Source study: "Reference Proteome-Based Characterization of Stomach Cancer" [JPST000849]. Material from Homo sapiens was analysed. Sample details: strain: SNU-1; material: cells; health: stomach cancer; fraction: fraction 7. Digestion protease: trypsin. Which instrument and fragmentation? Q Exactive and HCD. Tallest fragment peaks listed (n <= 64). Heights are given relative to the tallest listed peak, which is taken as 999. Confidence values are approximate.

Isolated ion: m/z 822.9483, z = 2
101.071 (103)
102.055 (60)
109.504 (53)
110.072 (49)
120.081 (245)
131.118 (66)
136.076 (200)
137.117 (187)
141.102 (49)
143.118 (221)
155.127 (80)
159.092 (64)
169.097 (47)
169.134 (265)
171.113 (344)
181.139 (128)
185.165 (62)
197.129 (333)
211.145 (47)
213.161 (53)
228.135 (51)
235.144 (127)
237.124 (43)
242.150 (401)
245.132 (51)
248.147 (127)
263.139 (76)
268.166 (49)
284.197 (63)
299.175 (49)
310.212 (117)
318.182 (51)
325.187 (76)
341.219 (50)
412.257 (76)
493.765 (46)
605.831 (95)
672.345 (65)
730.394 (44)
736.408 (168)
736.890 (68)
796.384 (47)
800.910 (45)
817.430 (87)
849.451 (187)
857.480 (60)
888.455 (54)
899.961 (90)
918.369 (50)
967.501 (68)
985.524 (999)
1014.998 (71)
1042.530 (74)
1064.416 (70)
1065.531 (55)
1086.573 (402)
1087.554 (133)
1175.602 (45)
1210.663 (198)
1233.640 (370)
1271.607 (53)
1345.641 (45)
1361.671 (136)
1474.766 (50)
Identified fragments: 181.139 = y(1), 730.394 = y(5), 817.430 = y(6), 888.455 = y(7), 985.524 = y(8), 1086.573 = y(9), 1233.640 = y(10), 1361.671 = y(11), 1474.766 = y(12), 171.113 = b(2), 284.197 = b(3), 412.257 = b(4), 967.501 = y(8)-H2O, 672.345 = y(11)-H2O 2+, 143.118 = a(2), 141.102 = internal PA-CO, 169.097 = internal PA, 185.165 = internal VL-CO, 213.161 = internal VL, 235.144 = internal YV-CO, 242.150 = internal LQ, 263.139 = internal YV, 341.219 = internal VLQ, 101.071 = immonium Q, 120.081 = immonium F, 136.076 = immonium Y, 159.092 = immonium W
Peptide: AVLQFTPASWTYVR(+6), almost certain
Modifications: a heavy SILAC label on R14 | Monoisotopic mass: 1643.8767 Da | Mass error: +3.2 ppm | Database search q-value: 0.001